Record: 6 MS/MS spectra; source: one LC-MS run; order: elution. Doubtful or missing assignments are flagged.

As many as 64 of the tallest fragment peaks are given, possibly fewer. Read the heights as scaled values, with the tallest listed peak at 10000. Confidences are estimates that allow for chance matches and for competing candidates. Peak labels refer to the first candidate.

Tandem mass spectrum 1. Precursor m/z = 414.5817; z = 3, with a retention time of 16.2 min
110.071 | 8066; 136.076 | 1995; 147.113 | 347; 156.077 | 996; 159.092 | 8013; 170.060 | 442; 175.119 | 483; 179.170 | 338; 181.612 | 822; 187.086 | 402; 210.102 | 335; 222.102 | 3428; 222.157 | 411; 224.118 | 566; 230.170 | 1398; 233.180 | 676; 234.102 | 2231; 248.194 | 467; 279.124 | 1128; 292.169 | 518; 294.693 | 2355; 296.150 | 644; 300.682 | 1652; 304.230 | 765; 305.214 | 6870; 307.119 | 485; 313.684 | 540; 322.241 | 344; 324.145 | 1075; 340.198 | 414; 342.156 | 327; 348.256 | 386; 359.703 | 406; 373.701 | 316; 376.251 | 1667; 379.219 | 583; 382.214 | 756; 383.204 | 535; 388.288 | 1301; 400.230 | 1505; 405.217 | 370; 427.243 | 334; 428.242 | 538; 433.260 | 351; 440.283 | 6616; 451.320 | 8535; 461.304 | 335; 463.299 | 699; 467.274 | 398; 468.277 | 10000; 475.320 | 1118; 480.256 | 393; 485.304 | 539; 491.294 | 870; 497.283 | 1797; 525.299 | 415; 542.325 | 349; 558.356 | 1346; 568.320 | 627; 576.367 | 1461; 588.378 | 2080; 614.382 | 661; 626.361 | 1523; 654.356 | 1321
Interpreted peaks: nothing assigned
Sequence: unidentified

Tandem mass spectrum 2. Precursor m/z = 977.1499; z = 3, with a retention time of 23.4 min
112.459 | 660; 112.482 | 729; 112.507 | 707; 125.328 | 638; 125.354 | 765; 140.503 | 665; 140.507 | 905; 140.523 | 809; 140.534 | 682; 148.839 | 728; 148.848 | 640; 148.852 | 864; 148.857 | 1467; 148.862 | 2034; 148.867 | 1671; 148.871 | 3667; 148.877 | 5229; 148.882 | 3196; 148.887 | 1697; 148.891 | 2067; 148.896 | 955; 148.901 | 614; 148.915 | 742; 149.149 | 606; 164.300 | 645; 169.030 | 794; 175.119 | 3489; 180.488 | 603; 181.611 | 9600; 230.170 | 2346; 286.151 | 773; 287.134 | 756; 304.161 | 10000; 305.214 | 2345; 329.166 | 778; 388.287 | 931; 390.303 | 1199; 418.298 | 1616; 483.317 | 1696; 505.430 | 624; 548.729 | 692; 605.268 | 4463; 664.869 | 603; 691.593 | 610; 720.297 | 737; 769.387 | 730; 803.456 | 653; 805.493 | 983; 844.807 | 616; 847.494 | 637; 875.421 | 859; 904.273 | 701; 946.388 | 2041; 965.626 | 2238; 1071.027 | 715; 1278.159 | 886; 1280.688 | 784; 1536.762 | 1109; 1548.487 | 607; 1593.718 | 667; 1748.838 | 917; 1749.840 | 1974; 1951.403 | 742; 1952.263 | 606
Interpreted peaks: nothing assigned
Sequence: none found

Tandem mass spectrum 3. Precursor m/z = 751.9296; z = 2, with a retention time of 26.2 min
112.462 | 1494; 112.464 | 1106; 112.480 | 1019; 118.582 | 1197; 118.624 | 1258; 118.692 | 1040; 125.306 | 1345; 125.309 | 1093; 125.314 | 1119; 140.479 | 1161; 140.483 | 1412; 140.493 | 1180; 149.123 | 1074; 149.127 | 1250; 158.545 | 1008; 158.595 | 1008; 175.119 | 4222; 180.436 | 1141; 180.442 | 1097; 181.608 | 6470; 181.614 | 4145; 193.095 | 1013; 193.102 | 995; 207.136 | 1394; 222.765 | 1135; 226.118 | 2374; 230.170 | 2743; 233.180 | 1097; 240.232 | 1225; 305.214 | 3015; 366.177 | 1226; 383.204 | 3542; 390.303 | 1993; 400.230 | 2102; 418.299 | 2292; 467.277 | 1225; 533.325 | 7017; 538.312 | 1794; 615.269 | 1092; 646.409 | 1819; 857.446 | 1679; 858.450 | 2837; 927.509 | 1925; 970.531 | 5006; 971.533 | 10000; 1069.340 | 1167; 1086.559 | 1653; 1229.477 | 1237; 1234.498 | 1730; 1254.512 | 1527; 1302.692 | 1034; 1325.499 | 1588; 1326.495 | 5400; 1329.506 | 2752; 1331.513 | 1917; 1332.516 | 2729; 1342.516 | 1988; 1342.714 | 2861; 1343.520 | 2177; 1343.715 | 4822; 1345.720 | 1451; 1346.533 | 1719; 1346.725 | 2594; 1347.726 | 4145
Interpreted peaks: 175.119 -> y1 | 305.214 -> tag ion | 383.204 -> y3-NH3 | 390.303 -> a1 | 400.230 -> y3 | 418.299 -> b1 | 533.325 -> b2 | 646.409 -> b3 | 857.446 -> y8 | 970.531 -> y9
Sequence: (+304.21)-LDIPTGTTPQR
Reliability: 65%

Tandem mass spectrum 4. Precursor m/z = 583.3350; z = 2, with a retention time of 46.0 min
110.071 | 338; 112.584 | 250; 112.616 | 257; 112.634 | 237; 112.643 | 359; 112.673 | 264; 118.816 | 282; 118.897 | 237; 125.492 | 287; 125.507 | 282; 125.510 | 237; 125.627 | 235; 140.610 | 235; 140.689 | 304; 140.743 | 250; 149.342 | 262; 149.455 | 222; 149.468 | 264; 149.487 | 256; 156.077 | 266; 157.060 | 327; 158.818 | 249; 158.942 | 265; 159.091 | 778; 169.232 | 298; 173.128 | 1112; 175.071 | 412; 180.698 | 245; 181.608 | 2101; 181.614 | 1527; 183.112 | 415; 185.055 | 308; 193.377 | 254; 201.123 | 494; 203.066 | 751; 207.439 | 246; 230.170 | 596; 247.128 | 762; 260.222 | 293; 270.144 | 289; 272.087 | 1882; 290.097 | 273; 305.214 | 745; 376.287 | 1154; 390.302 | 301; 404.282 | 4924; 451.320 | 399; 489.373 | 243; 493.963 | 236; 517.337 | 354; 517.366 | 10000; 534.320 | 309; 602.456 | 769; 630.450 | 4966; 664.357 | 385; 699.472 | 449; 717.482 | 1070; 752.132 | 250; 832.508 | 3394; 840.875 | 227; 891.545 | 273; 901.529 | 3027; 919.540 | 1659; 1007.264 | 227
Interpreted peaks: nothing assigned
Sequence: no peptide assigned

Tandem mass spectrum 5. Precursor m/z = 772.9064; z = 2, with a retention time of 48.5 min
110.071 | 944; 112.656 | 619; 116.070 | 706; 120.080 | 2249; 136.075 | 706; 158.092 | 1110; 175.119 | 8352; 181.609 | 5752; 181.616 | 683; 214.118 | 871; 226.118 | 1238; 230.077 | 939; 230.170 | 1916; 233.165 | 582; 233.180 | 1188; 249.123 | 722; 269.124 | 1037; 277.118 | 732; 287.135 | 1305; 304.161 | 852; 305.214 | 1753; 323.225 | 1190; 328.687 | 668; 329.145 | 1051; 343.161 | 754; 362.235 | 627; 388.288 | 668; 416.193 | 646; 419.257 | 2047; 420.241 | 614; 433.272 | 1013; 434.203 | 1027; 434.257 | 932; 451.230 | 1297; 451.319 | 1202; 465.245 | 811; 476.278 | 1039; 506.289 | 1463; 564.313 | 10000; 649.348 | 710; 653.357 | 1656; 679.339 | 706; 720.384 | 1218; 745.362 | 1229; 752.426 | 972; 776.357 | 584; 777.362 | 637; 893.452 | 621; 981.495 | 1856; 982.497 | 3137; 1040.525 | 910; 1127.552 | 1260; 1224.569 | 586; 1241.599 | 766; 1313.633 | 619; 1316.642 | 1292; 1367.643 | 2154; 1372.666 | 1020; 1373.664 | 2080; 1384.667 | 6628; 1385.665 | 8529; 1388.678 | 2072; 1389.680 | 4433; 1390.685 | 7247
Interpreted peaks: nothing assigned
Sequence: no confident match

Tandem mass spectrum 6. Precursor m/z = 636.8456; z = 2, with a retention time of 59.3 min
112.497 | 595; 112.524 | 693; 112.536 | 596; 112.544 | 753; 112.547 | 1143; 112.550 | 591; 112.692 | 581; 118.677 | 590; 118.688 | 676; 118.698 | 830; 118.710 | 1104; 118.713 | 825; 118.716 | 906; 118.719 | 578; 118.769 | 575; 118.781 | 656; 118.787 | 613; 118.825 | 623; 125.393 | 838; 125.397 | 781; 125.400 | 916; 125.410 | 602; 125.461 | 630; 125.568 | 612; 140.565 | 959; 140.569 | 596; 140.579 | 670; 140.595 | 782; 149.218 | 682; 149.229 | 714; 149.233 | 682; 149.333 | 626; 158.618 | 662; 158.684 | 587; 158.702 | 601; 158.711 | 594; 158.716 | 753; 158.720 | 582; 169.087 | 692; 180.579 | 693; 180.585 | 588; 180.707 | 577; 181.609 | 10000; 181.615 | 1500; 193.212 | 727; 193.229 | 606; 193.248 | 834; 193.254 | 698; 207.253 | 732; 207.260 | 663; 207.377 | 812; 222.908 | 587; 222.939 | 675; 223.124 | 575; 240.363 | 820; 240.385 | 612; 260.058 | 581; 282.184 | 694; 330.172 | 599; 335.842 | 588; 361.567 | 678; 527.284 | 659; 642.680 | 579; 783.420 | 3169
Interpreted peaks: nothing assigned
Sequence: not identified

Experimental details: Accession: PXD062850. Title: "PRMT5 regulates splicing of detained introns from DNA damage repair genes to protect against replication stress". Derived from Homo sapiens. Experimental condition: material: Merkel cell carcinoma cells. Digested with trypsin. Instrument and fragmentation method: Orbitrap Eclipse, HCD.